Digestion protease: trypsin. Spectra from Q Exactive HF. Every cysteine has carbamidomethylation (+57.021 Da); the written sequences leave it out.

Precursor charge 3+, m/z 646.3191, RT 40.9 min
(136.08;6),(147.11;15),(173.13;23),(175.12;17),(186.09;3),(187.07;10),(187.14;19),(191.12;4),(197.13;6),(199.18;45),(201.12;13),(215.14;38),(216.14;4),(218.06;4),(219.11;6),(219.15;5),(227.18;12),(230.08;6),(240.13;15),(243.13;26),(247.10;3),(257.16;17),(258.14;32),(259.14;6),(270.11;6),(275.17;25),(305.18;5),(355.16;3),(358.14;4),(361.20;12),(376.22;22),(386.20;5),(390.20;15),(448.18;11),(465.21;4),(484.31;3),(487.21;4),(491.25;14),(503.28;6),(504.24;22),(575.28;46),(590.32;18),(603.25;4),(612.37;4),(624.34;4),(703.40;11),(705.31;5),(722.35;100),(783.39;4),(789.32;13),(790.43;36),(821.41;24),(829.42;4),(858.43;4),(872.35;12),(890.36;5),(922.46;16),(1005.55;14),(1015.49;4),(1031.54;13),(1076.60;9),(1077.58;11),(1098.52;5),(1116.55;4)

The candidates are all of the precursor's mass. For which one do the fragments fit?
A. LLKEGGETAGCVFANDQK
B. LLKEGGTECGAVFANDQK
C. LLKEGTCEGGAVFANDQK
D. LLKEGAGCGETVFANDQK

Option: D; peptide: LLKEGAGCGETVFANDQK. The number of matched b and y ions is 10 for A, 10 for B, 10 for C and 14 for D.

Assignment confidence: high
Peak assignments:
147.11: y(1)
173.13: internal TV-CO
186.09: internal AN
187.07: internal EG
191.12: internal FA-CO
199.18: a(2)
201.12: internal TV
218.06: internal GC
219.11: internal FA
227.18: b(2)
230.08: internal ND
257.16: y(2)-H2O
258.14: y(2)-NH3
275.17: y(2)
358.14: internal NDQ
386.20: internal KEGA
390.20: y(3)
448.18: internal FAND
484.31: b(4)
487.21: y(4)-NH3
504.24: y(4)
575.28: y(5)
612.37: b(6)
705.31: y(6)-NH3
722.35: y(6)
821.41: y(7)
829.42: b(8)
922.46: y(8)
1015.49: b(10)
1098.52: b(11)-H2O
1116.55: b(11)